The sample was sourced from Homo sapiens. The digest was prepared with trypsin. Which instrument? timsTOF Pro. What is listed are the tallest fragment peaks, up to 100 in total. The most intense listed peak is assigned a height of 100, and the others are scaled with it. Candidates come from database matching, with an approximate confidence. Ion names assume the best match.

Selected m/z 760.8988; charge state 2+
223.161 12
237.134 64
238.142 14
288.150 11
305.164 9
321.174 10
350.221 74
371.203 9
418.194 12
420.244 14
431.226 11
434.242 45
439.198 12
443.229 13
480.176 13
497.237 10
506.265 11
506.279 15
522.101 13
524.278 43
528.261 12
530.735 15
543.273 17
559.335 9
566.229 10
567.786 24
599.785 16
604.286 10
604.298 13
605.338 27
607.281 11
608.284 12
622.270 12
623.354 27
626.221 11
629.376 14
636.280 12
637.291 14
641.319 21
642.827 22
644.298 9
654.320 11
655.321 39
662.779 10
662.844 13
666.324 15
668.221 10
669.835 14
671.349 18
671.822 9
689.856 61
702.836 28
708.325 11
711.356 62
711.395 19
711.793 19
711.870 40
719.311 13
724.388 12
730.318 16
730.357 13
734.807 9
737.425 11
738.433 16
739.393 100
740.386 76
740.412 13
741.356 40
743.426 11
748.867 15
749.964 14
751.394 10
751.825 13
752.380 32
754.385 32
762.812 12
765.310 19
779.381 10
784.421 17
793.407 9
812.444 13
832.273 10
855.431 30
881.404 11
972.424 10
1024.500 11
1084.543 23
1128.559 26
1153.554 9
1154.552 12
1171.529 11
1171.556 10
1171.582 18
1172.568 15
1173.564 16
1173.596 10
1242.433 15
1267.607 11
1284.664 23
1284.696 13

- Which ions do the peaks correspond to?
  * 434.24 = y4
* 654.32 = y6
* 741.36 = y7
* 1084.54 = y10
* 1171.58 = y11
* 1284.66 = y12
* 642.83 = y12++
* 711.36 = y13++
* 237.13 = b2
* 350.22 = b3
* 524.28 = b5
* 623.35 = b6
* 637.29 = y6-NH3
* 881.40 = y8-NH3
* 1153.55 = y11-H2O
* 1154.55 = y11-NH3
* 1267.61 = y12-NH3
* 702.84 = y13-NH3++
* 506.27 = b5-H2O
* 605.34 = b6-H2O
* 752.38 = precursor-NH3++
* 431.23 = internal SSVR(+0.98)

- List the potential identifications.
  {"VHISSVR(+0.98)SGYSTAR": "90%"}

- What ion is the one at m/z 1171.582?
  At m/z 1171.582: y11, corresponding to the last 11 residues (SSVRSGYSTAR), charge 1+.

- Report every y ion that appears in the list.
  y4, y6, y7, y10, y11, y12 and y13.